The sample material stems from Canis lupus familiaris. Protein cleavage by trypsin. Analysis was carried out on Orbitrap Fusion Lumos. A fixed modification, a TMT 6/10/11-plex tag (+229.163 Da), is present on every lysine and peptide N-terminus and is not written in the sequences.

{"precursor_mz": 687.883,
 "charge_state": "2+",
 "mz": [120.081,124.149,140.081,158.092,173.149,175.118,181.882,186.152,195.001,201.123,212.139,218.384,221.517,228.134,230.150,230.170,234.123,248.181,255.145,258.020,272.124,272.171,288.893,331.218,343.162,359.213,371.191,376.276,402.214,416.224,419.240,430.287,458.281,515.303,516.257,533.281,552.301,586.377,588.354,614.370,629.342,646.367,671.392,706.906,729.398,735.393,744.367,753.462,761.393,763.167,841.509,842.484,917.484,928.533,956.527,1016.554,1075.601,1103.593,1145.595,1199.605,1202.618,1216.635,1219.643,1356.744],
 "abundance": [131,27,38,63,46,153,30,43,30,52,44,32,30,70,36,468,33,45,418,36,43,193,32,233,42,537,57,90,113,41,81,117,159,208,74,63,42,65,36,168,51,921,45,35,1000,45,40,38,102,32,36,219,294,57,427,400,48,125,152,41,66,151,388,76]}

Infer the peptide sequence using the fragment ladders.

A neutral mass of 1373.751 Da follows from the precursor at m/z 687.883 with charge 2+.

The y-ion series, read from the C-terminus, with a start of 19.018 (water plus a proton):
y1 175.118: +156.100 = R
y2 272.171: +97.053 = P
y3 419.240: +147.069 = F
y4 533.281: +114.041 = N
y5 646.367: +113.086 = L/I
y6 761.393: +115.026 = D
y(n) 917.484: +156.091 = a gap (could be R, or G + V, in either order)
y(n) 1016.554: +99.070 = V
The gap from the last y ion to the whole peptide (MH+) is 358.20, which corresponds to E with the terminal +229.16

The b ions, taken from the N-terminus, build up from a proton (1.007):
b1 359.213: +358.206 = E with the terminal +229.16
b2 458.281: +99.068 = V
b3 515.303: +57.022 = G
b4 614.370: +99.067 = V
b5 729.398: +115.028 = D
b6 842.484: +113.086 = L/I
b7 956.527: +114.043 = N
b8 1103.593: +147.066 = F
Mass difference, last b ion to MH+ minus H2O: 253.16 = a gap (could be P + R, in either order)

For the matched peptide, EVGVDINFPR, the calculated mass is 1373.751 Da. Telling L from I takes more than these masses.

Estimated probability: 99%
Peak annotations:
imm. F	120.081
y1-NH3	158.092
y1	175.118
internal IN	228.134
tag ion	230.170
y2-NH3	255.145
internal GVD	272.124
y2	272.171
a1	331.218
internal DIN	343.162
b1	359.213
internal VGVD	371.191
y3-NH3	402.214
y3	419.240
a2	430.287
b2	458.281
b3	515.303
y4-NH3	516.257
y4	533.281
a4	586.377
b4	614.370
y5-NH3	629.342
y5	646.367
b5	729.398
y6-NH3	744.367
y6	761.393
b6	842.484
y8	917.484
a7	928.533
b7	956.527
y9	1016.554
a8	1075.601
b8	1103.593